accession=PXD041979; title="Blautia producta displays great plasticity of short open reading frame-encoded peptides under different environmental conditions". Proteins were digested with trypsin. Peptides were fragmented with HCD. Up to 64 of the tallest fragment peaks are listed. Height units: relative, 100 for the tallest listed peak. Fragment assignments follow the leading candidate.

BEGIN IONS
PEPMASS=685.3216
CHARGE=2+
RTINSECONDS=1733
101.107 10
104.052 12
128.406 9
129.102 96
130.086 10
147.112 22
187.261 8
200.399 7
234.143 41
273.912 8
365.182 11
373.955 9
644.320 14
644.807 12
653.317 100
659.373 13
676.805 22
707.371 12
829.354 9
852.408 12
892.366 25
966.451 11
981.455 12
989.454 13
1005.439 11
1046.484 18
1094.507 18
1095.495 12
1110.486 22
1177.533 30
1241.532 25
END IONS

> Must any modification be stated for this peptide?
Yes. Modification list: oxidation on M2.

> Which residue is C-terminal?
Lysine, written K.

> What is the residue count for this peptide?
12 amino acid residues.

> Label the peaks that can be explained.
147.112 = y1; 234.143 = y2; 365.182 = y3; 707.371 = y7; 1094.507 = y10; 1241.532 = y11; 892.366 = b8; 129.102 = y1-H2O; 130.086 = y1-NH3; 1177.533 = y11-CH4SO; 101.107 = a1; 653.317 = p-CH4SO++; 676.805 = p-NH3++; 104.052 = M immonium

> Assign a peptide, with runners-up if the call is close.
KM(+15.99)EEESAALMSK 85%; KMEEESAALM(+15.99)SK 10%
These differ only in where the modification sits.

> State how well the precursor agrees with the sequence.
m/z calculated: 685.3205. Resulting error: +1.6 ppm.

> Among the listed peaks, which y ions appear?
y1, y2, y3, y7, y10 and y11.